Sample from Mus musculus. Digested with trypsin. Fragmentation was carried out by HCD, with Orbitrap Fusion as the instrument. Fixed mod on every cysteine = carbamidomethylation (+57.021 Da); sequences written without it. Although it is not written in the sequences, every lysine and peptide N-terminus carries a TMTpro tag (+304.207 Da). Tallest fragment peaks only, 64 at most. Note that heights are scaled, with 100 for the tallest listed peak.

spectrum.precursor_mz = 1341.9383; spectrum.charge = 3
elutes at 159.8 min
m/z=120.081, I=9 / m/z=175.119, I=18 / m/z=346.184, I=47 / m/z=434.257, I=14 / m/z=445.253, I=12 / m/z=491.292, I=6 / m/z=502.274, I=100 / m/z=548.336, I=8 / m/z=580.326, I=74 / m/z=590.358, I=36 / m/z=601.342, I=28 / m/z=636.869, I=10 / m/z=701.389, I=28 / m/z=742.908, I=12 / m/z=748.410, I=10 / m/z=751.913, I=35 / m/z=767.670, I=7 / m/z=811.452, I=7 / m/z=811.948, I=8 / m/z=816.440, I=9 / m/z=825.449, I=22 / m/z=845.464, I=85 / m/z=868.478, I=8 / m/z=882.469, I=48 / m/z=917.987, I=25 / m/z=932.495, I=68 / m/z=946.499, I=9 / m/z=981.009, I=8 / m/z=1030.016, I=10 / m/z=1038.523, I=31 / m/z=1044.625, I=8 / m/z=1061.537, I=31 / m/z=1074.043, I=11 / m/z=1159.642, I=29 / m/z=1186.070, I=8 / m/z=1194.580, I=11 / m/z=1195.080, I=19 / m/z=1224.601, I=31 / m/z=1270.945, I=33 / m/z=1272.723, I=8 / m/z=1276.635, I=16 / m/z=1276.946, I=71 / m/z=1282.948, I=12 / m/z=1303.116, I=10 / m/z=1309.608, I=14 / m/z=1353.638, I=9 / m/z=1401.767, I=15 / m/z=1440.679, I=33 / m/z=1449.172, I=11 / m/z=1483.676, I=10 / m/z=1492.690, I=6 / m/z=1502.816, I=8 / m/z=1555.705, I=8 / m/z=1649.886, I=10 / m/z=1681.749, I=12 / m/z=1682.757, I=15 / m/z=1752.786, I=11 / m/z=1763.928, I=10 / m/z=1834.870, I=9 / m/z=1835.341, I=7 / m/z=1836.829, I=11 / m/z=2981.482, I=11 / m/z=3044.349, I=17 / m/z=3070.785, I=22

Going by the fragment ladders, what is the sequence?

The neutral mass is 4022.793 Da for the 3+ precursor at m/z 1341.9383.

y ladder as read from the C-terminus, with water plus a proton (19.018) as the base:
y1 175.119: +156.101 = R
y3 346.184: +171.065 = a gap that could be G + N
y4 445.253: +99.069 = V
y5 502.274: +57.021 = G
y6 601.342: +99.068 = V
y7 748.410: +147.068 = F
y8 845.464: +97.054 = P
y9 932.495: +87.031 = S
y10 1061.537: +129.042 = E
y11 1224.601: +163.064 = Y
y12 1353.638: +129.037 = E
y13 1440.679: +87.041 = S
y14 1555.705: +115.026 = D
Taking the last y ion from MH+ leaves 2468.10 = a stretch of undetermined residues

b series, N-terminal residue first, counted from a proton (1.007):
b1 434.257: +433.250 = E with the terminal +304.21
b2 590.358: +156.101 = R
b 1044.625: +454.267 = a stretch of undetermined residues
b 1159.642: +115.017 = D
b 1272.723: +113.081 = L/I
b 1401.767: +129.044 = E
b 1502.816: +101.049 = T
b 1649.886: +147.070 = F
b 1763.928: +114.042 = N

The complement of y 1555.705 lies 705.17 from b 1763.928: a stretch of undetermined residues

What the steps support is ER{454.267}DLETFN{705.17}DSEYESPFVGV{171.065}R; they leave the rest open. Leu and Ile weigh the same, so both are written L.

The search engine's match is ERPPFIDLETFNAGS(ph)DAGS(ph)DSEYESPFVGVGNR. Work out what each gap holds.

PPFI accounts for the 454.267 gap (calc. 454.258).
AGS(ph)DAGS(ph) accounts for the 705.17 gap (calc. 705.141).
GN accounts for the 171.065 gap (calc. 171.064).
Calculated mass 4022.757 Da; observed 4022.793 Da.

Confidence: 99%
Peak annotations: y1 = 175.119, y3 = 346.184, y4 = 445.253, y5 = 502.274, y6 = 601.342, y7 = 748.410, y8 = 845.464, y9 = 932.495, y10 = 1061.537, y11 = 1224.601, y12 = 1353.638, y13 = 1440.679, y14 = 1555.705, b1 = 434.257, b2 = 590.358, b6 = 1044.625, b7 = 1159.642, b7++ = 580.326, b8 = 1272.723, b8++ = 636.869, b9 = 1401.767, b9++ = 701.389, b10 = 1502.816, b10++ = 751.913, b11 = 1649.886, b11++ = 825.449, b12 = 1763.928, b12++ = 882.469, b13++ = 917.987, b14++ = 946.499, y16-H3PO4 = 1681.749, y17-H3PO4 = 1752.786, b10-H2O++ = 742.908, b11-H2O++ = 816.440, b15-H3PO4++ = 981.009, b16-H3PO4++ = 1038.523, b17-H3PO4++ = 1074.043, immonium F = 120.081, y16-H3PO4 iso1 = 1682.757